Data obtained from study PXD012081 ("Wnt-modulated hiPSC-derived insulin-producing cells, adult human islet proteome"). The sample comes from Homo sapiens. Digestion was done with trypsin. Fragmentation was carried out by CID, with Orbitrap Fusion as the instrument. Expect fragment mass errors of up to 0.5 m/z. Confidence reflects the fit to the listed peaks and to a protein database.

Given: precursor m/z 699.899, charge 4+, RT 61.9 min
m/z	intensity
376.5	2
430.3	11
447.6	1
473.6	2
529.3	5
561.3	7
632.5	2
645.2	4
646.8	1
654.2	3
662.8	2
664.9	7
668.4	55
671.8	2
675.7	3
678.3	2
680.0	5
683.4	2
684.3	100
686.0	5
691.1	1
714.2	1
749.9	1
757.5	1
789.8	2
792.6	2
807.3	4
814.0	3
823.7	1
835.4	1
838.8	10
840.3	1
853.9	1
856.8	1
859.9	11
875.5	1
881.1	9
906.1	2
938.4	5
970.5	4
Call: (+229.16)-VK(+229.16)GDM(+15.99)DVSVPK(+229.16)VEGEM(+15.99)K(+229.16)
Match confidence: 0.90
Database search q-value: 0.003 | Protein: Neuroblast differentiation-associated protein AHNAK (AHNAK, Q09666) | Measured neutral mass: 2795.567 Da | Residues whose order the peaks leave open: V1-D4, M5-D6, S8-K17
Peak assignments: 838.8 = y5 or y11^2, 561.3 = b6^2, 970.5 = y13^2, 645.2 = b8-H2O^2, 789.8 = y10^2